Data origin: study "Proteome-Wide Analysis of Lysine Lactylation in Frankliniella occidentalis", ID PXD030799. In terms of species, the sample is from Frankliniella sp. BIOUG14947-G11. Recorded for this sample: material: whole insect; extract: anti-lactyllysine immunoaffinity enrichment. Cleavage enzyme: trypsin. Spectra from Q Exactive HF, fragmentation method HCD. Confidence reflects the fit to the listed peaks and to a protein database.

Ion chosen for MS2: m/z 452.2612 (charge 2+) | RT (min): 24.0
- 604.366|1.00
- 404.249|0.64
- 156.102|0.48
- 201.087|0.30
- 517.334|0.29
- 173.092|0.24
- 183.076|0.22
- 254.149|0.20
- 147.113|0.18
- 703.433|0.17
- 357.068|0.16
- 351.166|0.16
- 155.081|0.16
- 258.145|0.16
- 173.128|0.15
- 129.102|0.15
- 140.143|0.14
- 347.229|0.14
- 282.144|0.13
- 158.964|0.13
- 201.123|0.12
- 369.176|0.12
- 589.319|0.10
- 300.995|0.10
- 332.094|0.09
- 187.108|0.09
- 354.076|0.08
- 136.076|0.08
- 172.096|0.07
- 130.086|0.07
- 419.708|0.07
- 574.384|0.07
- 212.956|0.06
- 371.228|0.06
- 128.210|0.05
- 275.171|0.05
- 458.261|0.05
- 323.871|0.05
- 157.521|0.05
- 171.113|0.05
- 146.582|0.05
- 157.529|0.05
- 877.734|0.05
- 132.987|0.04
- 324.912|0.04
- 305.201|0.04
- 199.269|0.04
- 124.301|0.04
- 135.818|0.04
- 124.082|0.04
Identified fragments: y(1) at 147.113, y(2) at 347.229, y(3) at 404.249, y(4) at 517.334, y(5) at 604.366, y(6) at 703.433, b(2) at 201.087, y(1)-H2O at 129.102, y(1)-NH3 at 130.086, b(2)-H2O at 183.076, b(3)-H2O at 282.144, b(4)-H2O at 369.176, a(2) at 173.092, int. AV at 171.113, int. SL-CO at 173.128, int. VS at 187.108, int. SL at 201.123, int. GK(+72.02) at 258.145, int. LGK(+72.02) at 371.228, int. SLGK(+72.02) at 458.261
Peptide candidates:
1. EAVSLGK(+72.02)K, probability 90%
PTMs: lactylation on K7
Theoretical neutral mass: 902.5073 Da
Intensity explained: 61%
Bond coverage: 6 of 7
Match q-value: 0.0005
Observed mass: 902.508 Da
Stretches of unproven order: E1-A2